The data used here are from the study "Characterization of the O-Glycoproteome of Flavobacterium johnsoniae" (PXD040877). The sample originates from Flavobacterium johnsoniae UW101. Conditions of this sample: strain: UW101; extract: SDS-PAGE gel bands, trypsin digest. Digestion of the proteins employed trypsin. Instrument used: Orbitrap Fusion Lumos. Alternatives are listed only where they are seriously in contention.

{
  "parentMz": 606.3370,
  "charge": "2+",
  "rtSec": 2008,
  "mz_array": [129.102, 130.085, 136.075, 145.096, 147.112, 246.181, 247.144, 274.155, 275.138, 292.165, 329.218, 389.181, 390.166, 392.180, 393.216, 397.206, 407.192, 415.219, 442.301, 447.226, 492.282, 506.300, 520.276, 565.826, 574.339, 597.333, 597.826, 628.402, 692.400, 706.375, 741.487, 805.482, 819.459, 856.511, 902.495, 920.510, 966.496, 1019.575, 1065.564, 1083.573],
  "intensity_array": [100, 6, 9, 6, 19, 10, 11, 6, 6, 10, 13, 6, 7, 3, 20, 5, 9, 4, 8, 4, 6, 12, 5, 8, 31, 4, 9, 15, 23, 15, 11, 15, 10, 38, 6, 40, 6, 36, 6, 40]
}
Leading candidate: KYDLSVIM(+15.99)VK
Confidence: very high
Next best: none found
PTMs: oxidation on M8; Formula: C55H94N12O16S; Precursor error: -3.1 ppm; Bond coverage: 8 of 9; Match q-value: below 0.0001; Protein: Lipid A biosynthesis acyltransferase (Fjoh_4503, A5FBC6); Residues: 222-231; Organism: Flavobacterium johnsoniae; Measured neutral mass: 1210.659 Da; Residues the ladder does not order: S5-V6
Annotation: 129.102: y1-H2O; 130.085: y1-NH3; 136.075: Y immonium; 147.112: y1; 246.181: y2; 274.155: b2-H2O; 275.138: b2-NH3; 292.165: b2; 329.218: y3-CH4SO; 389.181: b3-H2O; 390.166: b3-NH3; 392.180: int. YDL; 393.216: y3; 407.192: b3; 415.219: int. DLSV; 442.301: y4-CH4SO; 447.226: int. SVIM(+15.99); 492.282: a4; 506.300: y4; 520.276: b4; 574.339: precursor-CH4SO++; 597.333: precursor-H2O++; 597.826: precursor-NH3++; 628.402: y6-CH4SO; 692.400: y6; 706.375: b6; 741.487: y7-CH4SO; 805.482: y7; 819.459: b7; 856.511: y8-CH4SO; 902.495: y8-H2O; 920.510: y8; 966.496: b8; 1019.575: y9-CH4SO; 1065.564: b9; 1083.573: y9